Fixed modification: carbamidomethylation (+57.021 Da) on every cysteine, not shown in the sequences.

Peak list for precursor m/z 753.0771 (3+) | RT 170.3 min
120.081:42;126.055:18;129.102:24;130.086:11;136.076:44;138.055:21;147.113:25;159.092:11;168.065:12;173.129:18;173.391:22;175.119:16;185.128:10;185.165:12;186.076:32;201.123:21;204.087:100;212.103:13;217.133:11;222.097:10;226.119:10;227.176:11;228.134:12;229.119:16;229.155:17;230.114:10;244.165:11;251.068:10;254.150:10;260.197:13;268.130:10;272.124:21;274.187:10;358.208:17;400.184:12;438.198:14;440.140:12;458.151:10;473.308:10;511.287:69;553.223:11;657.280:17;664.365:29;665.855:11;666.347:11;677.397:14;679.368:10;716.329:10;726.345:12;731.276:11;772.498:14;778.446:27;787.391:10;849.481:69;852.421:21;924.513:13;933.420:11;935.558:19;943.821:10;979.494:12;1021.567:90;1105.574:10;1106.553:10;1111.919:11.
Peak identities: 1021.567 [y10]; 511.287 [y10++]; 147.113 [y1]; 129.102 [y1-H2O]; 852.421 [b9]; 358.208 [y3]; 438.198 [internal PPAGD]; 924.513 [y9]; 130.086 [y1-NH3]; 226.119 [internal PAG]; 1106.553 [b12-NH3]; 268.130 [internal LGD[Dehydrated]]
Peptide call: SAQLGD[Dehydrated]AVQLASLPPAGDILPNK
P(correct): 0.20
Next best: S[Dehydrated]AQLGDAVQLASLPPAGDILPNK, 0.15; something unlisted, 0.65
Same sequence; the site is what is uncertain.
Measured neutral mass: 2256.209 Da

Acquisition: Experimental condition: organism: human gut microbiota; material: fecal microbes (stool). Proteolysis was carried out with trypsin. Fragment spectra were generated by HCD and measured on Orbitrap Fusion.